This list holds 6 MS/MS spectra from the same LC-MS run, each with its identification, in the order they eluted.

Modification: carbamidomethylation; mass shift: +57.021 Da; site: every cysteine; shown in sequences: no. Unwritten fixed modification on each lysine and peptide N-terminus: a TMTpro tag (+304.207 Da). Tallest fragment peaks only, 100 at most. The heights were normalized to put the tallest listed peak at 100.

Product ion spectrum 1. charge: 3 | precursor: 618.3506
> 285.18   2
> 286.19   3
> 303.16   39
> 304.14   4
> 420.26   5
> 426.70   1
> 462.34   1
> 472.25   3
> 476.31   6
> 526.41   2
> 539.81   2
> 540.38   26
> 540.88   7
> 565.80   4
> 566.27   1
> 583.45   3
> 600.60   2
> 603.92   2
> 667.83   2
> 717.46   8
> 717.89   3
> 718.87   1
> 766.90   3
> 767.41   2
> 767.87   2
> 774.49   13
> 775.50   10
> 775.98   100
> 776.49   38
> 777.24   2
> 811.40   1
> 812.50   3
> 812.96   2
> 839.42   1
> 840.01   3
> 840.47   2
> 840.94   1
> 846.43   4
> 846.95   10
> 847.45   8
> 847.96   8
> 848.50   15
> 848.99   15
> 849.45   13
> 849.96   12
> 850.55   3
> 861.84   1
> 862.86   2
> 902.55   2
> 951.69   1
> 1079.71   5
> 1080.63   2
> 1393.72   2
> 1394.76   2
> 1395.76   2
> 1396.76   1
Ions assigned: 303.16 y2 +QR, 774.49 y7, 902.55 y8 +Q, 717.46 y10²⁺ +KV, 420.26 b1 +D, 476.31 b3²⁺ +KV, 1079.71 b4 +Q, 540.38 b4²⁺, 667.83 b7²⁺ +PGT, 775.98 b9²⁺ +TD, 840.01 b10²⁺ +Q, 286.19 y2-NH3, 766.90 b9-H2O²⁺, 1080.63 b4 13C
Peptide candidates:
#1 DKVQPGTTDQR: 0.99
Intensity explained: 52%; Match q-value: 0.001

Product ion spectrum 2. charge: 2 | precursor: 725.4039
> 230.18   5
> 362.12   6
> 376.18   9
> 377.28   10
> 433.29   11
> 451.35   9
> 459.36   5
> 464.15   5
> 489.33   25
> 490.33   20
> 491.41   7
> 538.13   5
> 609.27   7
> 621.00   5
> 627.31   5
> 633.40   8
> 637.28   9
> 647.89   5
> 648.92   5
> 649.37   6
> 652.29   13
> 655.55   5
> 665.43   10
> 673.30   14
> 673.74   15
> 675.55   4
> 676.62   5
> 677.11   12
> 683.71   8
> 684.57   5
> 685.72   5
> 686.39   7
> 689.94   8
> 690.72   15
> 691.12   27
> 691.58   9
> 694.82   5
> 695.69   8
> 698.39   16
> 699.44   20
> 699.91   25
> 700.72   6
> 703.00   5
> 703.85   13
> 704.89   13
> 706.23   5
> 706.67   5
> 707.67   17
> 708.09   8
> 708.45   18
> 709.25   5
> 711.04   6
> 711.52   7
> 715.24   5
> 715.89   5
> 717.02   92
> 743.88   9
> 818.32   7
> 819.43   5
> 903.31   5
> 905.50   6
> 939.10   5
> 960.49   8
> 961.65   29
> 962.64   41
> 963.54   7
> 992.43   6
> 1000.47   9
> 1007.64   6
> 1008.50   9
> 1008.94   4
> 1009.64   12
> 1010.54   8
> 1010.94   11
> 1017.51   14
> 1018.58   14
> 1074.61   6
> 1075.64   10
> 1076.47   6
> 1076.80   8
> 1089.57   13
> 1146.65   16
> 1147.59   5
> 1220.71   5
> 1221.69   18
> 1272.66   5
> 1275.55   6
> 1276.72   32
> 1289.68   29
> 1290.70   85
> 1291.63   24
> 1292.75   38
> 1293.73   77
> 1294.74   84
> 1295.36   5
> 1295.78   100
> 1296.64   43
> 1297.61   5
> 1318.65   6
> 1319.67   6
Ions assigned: 960.49 y10, 1017.51 y11 +G, 362.12 b1 +G, 433.29 b2 +A, 905.50 b8, 962.64 b9 +G, 1075.64 b10 +L, 1146.65 b11 +A, 1000.47 y11-NH3, 963.54 b9 13C, 1076.47 b10 13C, 1147.59 b11 13C
Peptide candidates:
#1 GAGGTGLSGLAER: 0.90
Intensity explained: 9%; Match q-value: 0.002

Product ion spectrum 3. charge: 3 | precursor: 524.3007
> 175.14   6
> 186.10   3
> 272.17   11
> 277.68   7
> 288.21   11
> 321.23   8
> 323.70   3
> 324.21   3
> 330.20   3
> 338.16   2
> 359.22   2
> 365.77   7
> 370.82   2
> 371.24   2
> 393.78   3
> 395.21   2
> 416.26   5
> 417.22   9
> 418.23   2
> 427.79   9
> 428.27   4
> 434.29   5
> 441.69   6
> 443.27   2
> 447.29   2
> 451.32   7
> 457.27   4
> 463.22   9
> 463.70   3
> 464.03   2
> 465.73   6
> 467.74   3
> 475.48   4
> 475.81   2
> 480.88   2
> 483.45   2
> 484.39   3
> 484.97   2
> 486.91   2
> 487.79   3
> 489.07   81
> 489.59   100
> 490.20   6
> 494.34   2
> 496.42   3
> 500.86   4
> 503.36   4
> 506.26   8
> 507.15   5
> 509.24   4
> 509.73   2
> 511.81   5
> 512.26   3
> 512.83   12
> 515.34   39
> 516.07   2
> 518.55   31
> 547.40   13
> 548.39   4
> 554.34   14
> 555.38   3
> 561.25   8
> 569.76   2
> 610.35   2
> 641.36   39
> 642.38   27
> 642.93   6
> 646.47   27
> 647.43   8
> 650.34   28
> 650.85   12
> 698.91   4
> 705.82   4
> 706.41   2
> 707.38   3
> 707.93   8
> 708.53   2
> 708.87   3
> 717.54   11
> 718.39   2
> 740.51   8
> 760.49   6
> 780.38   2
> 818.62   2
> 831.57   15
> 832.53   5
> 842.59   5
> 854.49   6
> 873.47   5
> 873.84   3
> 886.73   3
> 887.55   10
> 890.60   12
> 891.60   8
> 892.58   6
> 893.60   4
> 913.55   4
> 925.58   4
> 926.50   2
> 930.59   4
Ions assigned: 175.14 y1 +R, 288.21 y2 +L, 417.22 y3 +E, 554.34 y4 +H, 641.36 y5 +S, 321.23 y5²⁺, 740.51 y6 +V, 854.49 y7 +N, 427.79 y7²⁺, 925.58 y8 +A, 463.22 y8²⁺, 512.83 y9²⁺ +V, 434.29 b1 +E, 547.40 b2 +L, 646.47 b3 +V, 717.54 b4 +A, 831.57 b5 +N, 930.59 b6 +V, 518.55 prec-H2O³⁺, 418.23 y3 13C, 548.39 b2 13C, 555.38 y4 13C, 647.43 b3 13C, 718.39 b4 13C, 832.53 b5 13C, 926.50 y8 13C
Peptide candidates:
#1 ELVANVSHELR: 0.99
Intensity explained: 32%; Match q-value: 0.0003

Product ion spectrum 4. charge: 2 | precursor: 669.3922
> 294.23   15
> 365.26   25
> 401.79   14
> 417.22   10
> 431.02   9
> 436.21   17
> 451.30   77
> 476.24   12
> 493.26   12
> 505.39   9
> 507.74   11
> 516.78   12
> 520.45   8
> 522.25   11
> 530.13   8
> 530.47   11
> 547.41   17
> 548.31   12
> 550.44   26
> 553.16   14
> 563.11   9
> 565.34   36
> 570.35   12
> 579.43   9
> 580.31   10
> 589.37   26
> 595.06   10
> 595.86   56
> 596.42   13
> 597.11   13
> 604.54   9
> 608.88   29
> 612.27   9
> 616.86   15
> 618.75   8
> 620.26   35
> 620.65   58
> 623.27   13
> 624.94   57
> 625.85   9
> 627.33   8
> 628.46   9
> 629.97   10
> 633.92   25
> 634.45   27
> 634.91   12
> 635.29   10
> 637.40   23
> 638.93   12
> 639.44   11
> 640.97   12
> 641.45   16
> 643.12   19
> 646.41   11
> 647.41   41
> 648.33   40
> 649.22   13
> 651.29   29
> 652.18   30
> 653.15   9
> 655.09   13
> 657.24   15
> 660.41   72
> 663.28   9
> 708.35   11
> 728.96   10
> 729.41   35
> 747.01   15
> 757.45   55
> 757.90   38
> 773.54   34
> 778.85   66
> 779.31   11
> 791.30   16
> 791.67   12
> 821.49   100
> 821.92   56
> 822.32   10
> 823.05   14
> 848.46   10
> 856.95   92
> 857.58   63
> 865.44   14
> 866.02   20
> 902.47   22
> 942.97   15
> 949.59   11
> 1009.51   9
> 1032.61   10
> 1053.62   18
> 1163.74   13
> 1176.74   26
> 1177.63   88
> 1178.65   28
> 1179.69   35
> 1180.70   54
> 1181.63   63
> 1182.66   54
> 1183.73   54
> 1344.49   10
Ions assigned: 773.54 y7, 902.47 y8 +E, 436.21 b1 +M, 565.34 b2 +E, 791.30 b4 +IL, 848.46 b5 +G, 949.59 b6 +T, 1163.74 b8 +TL, 1032.61 b7-H2O, 547.41 y5 or b2-H2O
Peptide candidates:
#1 MEILGTTLR: 0.90
Intensity explained: 8%; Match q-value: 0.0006

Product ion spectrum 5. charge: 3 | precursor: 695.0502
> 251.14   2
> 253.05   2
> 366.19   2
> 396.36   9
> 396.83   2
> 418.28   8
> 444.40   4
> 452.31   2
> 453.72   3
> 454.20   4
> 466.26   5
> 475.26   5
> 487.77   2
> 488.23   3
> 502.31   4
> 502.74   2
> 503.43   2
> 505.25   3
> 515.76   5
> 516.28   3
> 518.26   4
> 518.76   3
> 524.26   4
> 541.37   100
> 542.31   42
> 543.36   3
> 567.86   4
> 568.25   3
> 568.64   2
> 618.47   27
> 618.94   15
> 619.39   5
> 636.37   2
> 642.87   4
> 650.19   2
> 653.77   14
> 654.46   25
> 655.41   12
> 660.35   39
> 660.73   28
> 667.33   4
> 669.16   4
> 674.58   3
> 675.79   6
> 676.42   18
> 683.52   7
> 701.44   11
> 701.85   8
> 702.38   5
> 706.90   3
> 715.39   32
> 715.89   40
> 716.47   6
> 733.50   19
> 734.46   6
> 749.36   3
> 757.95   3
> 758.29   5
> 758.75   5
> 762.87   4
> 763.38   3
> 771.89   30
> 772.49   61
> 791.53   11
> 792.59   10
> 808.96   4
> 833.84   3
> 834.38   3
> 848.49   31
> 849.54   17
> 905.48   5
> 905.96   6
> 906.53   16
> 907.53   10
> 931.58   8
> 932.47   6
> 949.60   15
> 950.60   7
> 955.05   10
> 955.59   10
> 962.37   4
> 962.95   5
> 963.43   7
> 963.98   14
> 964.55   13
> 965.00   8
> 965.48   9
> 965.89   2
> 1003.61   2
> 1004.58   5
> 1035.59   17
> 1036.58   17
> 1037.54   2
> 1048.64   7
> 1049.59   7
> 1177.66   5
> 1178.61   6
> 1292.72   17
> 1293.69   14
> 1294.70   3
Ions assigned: 444.40 y4, 541.37 y5 +P, 654.46 y6 +L, 791.53 y7 +H, 396.36 y7²⁺, 906.53 y8 +D, 1035.59 y9 +E, 518.26 y9²⁺, 567.86 y10²⁺ +V, 418.28 b1 +L, 848.49 b5, 949.60 b6 +T, 1048.64 b7 +V, 1177.66 b8 +E, 1292.72 b9 +D, 715.39 b10²⁺ +H, 771.89 b11²⁺ +L, 905.48 b14²⁺ +PGL, 955.05 b15²⁺ +V, 931.58 b6-H2O, 618.47 b3 or y11²⁺, 733.50 b4 or y13²⁺, 542.31 y5 13C, 655.41 y6 13C, 849.54 b5 13C, 907.53 y8 13C, 950.60 b6 13C, 1293.69 b9 13C
Peptide candidates:
#1 LSLDDTVEDHLPGLVR: 0.99
Intensity explained: 49%; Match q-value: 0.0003

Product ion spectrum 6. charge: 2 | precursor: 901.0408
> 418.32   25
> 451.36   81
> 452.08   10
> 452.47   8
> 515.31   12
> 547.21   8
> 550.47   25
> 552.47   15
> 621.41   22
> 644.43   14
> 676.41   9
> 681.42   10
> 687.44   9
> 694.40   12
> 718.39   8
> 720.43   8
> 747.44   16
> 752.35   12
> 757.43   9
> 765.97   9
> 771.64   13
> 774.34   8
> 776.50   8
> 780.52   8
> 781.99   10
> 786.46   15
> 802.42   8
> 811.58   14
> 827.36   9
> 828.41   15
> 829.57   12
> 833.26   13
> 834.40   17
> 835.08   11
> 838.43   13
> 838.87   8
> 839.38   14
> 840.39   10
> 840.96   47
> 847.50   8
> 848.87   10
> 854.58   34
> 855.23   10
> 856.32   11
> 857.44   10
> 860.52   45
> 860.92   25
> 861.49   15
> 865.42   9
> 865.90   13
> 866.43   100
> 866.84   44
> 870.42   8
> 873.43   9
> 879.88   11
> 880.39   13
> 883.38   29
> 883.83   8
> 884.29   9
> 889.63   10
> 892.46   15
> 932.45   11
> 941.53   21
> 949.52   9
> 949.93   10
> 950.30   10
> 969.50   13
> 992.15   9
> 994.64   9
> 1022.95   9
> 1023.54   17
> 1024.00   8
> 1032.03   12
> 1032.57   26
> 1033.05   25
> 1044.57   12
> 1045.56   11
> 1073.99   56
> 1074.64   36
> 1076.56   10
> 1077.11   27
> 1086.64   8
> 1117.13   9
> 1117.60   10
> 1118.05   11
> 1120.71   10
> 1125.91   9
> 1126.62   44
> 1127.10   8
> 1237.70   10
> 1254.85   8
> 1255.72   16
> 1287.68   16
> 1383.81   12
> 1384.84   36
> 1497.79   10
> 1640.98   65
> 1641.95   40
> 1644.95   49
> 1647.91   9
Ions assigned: 515.31 y5, 644.43 y6 +E, 757.43 y7 +I, 870.42 y8 +L, 941.53 y9 +A, 1254.85 y12 +EAI, 1383.81 y13 +E, 418.32 b1 +I, 547.21 b2 +E, 676.41 b3 +E, 747.44 b4 +A, 860.52 b5 +I, 1044.57 b7 +AL, 1237.70 y12-NH3
Peptide candidates:
#1 IEEAIALIEAGVLR: 0.90
Intensity explained: 12%; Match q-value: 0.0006

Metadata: The sample material stems from Streptomyces formicae. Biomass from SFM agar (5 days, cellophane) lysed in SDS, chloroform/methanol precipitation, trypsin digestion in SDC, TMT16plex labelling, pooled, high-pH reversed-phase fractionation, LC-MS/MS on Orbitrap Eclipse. The sample: material: whole-cell biomass; medium: SFM agar; time: 5 days growth. The protease here was trypsin. Peptides were fragmented with CID and the spectra were recorded on Orbitrap Eclipse. Fragment masses are of low resolution, good to about 0.5 m/z.